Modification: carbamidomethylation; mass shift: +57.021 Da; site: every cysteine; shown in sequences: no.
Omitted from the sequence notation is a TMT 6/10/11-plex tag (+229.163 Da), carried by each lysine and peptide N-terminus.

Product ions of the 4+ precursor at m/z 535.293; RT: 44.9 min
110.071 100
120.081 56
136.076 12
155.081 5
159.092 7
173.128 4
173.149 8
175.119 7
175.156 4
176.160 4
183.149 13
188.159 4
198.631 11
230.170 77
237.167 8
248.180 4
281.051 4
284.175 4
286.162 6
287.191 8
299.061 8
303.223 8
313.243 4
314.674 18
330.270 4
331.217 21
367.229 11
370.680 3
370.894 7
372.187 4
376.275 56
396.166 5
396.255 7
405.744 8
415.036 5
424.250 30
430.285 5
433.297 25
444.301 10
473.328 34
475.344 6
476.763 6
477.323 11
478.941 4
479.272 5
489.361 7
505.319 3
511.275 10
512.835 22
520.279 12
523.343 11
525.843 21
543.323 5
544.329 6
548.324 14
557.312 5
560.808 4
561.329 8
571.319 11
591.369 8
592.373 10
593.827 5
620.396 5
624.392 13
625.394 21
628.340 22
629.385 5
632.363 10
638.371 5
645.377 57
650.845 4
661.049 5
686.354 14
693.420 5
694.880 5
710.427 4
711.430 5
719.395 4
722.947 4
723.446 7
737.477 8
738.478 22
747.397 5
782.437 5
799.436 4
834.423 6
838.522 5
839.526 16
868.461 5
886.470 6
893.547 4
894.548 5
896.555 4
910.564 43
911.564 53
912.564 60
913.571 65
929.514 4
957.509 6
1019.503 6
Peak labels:
110.07 immonium H
120.08 immonium F
230.17 intact tag
286.16 b3++
287.19 b1
314.67 b4++
372.19 int. NSVA
376.28 y1
396.26 a2
424.25 b2
433.30 y2
476.76 b7++
511.28 b8-H2O++
520.28 b8++
543.32 a3
548.32 y3
560.81 b9-H2O++
571.32 b3
593.83 y9++
628.34 b4
645.38 y4
650.85 y10++
747.40 b12++
782.44 y5
Best candidate: GHFGPINSVAFHPDGK, 0.99
Calculated monoisotopic mass: 2137.1475 Da | Matched intensity: 41% | Backbone bonds with an ion: 12 of 15 | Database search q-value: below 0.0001 | Protein match: Eukaryotic translation initiation factor 3 subunit I (Eif3i, Q9QZD9) | Position in protein: 283-298 | Taxon: Mus musculus | Measured neutral mass: 2137.143 Da | Stretches of unproven order: P5-I6, V9-F11

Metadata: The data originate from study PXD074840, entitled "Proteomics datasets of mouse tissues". Material from Mus musculus was analysed. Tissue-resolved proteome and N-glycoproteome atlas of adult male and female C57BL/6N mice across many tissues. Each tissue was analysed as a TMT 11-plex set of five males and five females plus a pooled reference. Digestion: trypsin. Instrument used: Orbitrap Exploris 240. Fragmentation used: HCD.